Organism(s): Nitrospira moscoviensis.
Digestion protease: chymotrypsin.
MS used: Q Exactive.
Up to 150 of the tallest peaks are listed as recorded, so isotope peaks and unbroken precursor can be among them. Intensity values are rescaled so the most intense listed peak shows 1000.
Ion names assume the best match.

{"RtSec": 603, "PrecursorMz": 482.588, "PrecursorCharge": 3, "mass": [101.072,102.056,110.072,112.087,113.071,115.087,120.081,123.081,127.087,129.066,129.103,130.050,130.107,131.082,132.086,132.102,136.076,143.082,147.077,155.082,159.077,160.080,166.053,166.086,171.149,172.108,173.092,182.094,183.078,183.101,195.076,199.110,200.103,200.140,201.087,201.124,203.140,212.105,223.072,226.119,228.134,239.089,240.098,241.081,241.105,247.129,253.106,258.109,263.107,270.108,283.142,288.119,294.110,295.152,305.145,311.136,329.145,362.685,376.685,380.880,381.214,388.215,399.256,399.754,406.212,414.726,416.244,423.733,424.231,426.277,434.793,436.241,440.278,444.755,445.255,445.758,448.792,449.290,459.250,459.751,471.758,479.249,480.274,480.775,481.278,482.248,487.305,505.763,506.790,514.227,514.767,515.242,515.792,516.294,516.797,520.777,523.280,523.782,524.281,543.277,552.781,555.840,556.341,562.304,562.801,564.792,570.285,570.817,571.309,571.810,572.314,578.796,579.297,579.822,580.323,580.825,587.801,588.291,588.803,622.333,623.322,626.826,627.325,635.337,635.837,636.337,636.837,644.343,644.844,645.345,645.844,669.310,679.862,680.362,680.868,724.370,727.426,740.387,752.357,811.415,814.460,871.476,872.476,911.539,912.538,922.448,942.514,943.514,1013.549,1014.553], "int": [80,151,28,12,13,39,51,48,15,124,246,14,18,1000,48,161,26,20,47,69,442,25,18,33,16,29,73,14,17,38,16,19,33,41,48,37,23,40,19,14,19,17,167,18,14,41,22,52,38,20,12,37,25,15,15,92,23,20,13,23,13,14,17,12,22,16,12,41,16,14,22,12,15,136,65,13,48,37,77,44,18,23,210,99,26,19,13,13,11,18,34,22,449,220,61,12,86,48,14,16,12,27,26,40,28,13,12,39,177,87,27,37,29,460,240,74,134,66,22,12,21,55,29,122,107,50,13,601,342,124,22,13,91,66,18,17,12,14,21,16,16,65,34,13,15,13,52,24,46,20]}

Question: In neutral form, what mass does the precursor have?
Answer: The calculation (m/z − 1.00728) × 3 returns 1444.742 Da.

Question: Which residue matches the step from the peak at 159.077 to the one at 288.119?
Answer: gap=129.042; residue=glutamate (E); residue mass=129.043

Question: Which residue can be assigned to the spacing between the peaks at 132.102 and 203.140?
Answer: The residue mass of alanine (A) is 71.037, which matches the gap of 71.038.

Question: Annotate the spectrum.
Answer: 132.102: y1 +L; 203.140: y2 +A; 416.244: y7^2; 444.755: y8^2 +G; 480.274: y9^2 +A; 515.792: y10^2 +A; 579.822: y11^2 +Q; 644.343: y12^2 +E; 679.862: y13^2 +A; 159.077: b2 +SA; 288.119: b3 +E; 727.426: y6-17; 814.460: y7-17; 871.476: y8-17; 436.241: y8-17^2; 942.514: y9-17; 471.758: y9-17^2; 1013.549: y10-17; 506.790: y10-18^2; 570.817: y11-18^2; 571.309: y11-17^2; 635.337: y12-18^2; 270.108: b3-18; 131.082: a2; 115.087: internal AA-28; 129.066: internal AG; 143.082: internal AA; 172.108: internal QA-28; 173.092: internal AE-28; 183.078: internal AE-18; 200.103: internal QA; 201.087: internal AE; 240.098: internal EQ-18; 258.109: internal EQ; 311.136: internal AEQ-18; 329.145: internal AEQ; 101.072: imm Q; 102.056: imm E; 112.087: imm R-17; 132.086: a2+i; 160.080: b2+i; 445.255: y8^2+i; 445.758: y8^2+2i; 480.775: y9^2+i; 481.278: y9^2+2i; 516.294: y10^2+i; 516.797: y10^2+2i; 571.810: y11-17^2+i; 572.314: y11-17^2+2i; 580.323: y11^2+i; 580.825: y11^2+2i; 635.837: y12-18^2+i; 636.337: y12-18^2+2i; 636.837: y12-18^2+3i; 644.844: y12^2+i; 645.345: y12^2+2i; 645.844: y12^2+3i; 680.362: y13^2+i; 680.868: y13^2+2i; 872.476: y8-17+i; 943.514: y9-17+i; 1014.553: y10-17+i

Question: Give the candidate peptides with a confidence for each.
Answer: SAEQAAGSRTRQAL, probability 99%

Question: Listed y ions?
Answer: y1, y2, y7, y8, y9, y10, y11, y12 and y13.

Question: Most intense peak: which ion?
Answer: m/z 131.082, ion a2, the first 2 residues (SA), charge 1+, minus CO.

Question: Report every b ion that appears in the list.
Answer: b2 and b3.